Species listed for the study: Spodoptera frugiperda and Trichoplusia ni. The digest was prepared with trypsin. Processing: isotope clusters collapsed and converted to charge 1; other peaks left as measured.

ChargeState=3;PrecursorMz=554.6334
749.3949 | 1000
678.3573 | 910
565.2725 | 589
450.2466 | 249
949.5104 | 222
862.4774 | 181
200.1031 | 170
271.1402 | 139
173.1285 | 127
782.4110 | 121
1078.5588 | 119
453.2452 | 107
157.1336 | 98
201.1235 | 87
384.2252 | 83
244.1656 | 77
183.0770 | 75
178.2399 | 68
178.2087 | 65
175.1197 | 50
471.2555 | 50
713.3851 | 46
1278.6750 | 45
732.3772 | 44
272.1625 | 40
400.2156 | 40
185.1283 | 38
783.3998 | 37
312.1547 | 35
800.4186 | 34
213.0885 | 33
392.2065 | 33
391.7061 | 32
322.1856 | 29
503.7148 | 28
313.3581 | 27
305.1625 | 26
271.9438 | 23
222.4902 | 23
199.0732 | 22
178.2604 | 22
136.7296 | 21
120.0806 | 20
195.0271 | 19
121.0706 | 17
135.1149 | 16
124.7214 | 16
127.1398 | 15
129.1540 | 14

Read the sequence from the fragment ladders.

The precursor ion (m/z 554.6334, charge 3+) has a neutral mass of 1660.878 Da.

y ladder, read from the C-terminal end, beginning with water plus a proton (19.018):
y1 175.1197: +156.1019 = R
y2 322.1856: +147.0659 = F
y3 450.2466: +128.0610 = Q
y4 565.2725: +115.0259 = D
y5 678.3573: +113.0848 = L/I
y6 749.3949: +71.0376 = A
y7 862.4774: +113.0825 = L/I
y8 949.5104: +87.0330 = S
y9 1078.5588: +129.0484 = E
y11 1278.6750: +200.1162 = a gap (could be L/I + S, or T + V, in either order)
Remainder from the last y ion to MH+: 383.21 = residues not identified by this step

b series (read from the N-terminus; start 1.007, a proton):
b2 200.1031: +199.0958 = a gap (could be A + Q, in either order)
b3 271.1402: +71.0371 = A
b4 384.2252: +113.0850 = L/I
b5 471.2555: +87.0303 = S
b7 713.3851: +242.1296 = a gap (could be E + L/I, or K + N, in either order)
b8 800.4186: +87.0335 = S

The complement of y 1078.5588 lies 113.08 from b 471.2555: L/I

So far the sequence reads {199.0958}ALSLESLALDQFR, with masses in place of the unread parts. I and L are not distinguished.

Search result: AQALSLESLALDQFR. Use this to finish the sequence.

199.0958 Da is AQ, whose residues add up to 199.096.
The whole peptide comes to 1660.878 Da, against 1660.878 measured.

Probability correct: 0.99
Assigned peaks: 175.1197 = y1, 322.1856 = y2, 450.2466 = y3, 565.2725 = y4, 678.3573 = y5, 749.3949 = y6, 862.4774 = y7, 949.5104 = y8, 1078.5588 = y9, 1278.6750 = y11, 200.1031 = b2, 271.1402 = b3, 384.2252 = b4, 471.2555 = b5, 713.3851 = b7, 800.4186 = b8, 305.1625 = y2-NH3, 732.3772 = y6-NH3, 183.0770 = b2-NH3, 453.2452 = b5-H2O, 782.4110 = b8-H2O, 157.1336 = internal-AL-CO, 173.1285 = internal-LS-CO, 185.1283 = internal-AL, 201.1235 = internal-LS, 272.1625 = internal-ALS, 120.0806 = Imm-F